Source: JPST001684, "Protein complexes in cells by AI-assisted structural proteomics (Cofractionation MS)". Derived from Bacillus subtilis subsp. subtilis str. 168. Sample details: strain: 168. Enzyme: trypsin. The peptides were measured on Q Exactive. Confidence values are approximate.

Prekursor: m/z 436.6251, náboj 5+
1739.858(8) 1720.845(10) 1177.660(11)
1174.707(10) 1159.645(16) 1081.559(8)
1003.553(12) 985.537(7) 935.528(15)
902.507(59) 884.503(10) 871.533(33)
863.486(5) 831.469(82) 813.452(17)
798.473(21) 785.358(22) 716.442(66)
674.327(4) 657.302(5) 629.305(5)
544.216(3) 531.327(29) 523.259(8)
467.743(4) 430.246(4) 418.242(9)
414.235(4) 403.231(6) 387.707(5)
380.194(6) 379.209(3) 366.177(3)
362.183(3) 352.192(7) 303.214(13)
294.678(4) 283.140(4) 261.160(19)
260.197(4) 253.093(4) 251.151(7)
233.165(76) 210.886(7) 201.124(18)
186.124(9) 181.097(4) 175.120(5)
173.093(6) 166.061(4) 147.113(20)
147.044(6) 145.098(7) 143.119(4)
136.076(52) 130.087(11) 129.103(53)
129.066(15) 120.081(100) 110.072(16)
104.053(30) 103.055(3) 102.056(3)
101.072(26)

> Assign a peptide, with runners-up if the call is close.
FIYQDHIQMTAN(deam)GKIDRK [very high, 99%]

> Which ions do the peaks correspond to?
immonium Q = 101.072 | immonium M = 104.053 | immonium H = 110.072 | immonium F = 120.081 | y1-18 = 129.103 | y1-17 = 130.087 | immonium Y = 136.076 | internal TA-28 = 145.098 | y1 = 147.113 | internal TA = 173.093 | internal GK = 186.124 | a2 = 233.165 | internal HI = 251.151 | internal DH = 253.093 | b2 = 261.160 | y2 = 303.214 | internal DHI = 366.177 | internal HIQ = 379.209 | internal N(deam)GKI = 414.235 | y3 = 418.242 | b8^2 = 523.259 | y4 = 531.327 | internal YQDH = 544.216 | y6 = 716.442 | y7-18 = 813.452 | y7 = 831.469 | y8-18 = 884.503 | y8 = 902.507 | y9-18 = 985.537 | y9 = 1003.553

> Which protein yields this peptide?
D-alanine--D-alanyl carrier protein ligase (dltA, P39581), residues 478 to 495.

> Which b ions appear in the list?
b2 and b8.

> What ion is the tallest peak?
The signal at m/z 120.081 is annotated immonium F: the immonium ion of phenylalanine.